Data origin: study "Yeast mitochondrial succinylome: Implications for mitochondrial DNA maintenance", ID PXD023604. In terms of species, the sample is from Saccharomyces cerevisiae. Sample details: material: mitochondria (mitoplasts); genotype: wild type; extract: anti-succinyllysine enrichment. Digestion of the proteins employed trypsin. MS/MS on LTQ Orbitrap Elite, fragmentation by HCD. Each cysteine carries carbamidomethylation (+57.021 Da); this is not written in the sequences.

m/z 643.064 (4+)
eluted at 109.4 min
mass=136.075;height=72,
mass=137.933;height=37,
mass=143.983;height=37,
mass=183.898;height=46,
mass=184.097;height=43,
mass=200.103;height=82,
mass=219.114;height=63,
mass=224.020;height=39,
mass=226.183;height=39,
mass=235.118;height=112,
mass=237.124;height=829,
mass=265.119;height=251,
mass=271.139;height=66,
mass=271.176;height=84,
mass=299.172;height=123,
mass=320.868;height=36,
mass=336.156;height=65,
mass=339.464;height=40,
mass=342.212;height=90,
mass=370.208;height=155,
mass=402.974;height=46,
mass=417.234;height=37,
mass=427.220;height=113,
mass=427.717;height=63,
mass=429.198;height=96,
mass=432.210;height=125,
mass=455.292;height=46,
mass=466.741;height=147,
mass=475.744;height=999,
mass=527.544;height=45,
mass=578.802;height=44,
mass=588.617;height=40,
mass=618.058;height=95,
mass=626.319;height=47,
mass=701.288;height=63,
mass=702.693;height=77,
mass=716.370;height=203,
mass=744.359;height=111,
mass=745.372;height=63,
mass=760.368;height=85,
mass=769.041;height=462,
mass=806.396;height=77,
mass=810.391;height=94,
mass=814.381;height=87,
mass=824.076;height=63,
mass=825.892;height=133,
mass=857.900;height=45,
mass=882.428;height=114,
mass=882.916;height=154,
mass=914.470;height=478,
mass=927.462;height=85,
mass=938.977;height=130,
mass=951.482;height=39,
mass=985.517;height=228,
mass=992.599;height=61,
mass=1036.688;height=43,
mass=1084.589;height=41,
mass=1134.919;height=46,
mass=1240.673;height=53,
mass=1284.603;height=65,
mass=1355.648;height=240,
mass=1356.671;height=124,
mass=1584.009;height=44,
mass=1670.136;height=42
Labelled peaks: 136.075: imm Y; 235.118: internal PH; 237.124: a2; 265.119: b2; 336.156: b3; 427.220: y7++; 429.198: internal AEK(+100.02); 466.741: y8-H2O++; 475.744: y8++; 588.617: y15+++; 626.319: y16+++; 716.370: y6; 744.359: y13++; 745.372: y18+++; 769.041: y19+++; 806.396: b6; 810.391: b13++; 825.892: y14++; 882.428: y15++; 938.977: y16++
Proposed sequence: TYAEK(+100.02)ILYGHLDDPHGQDIQR
Match probability: 40%
Observed mass: 2568.227 Da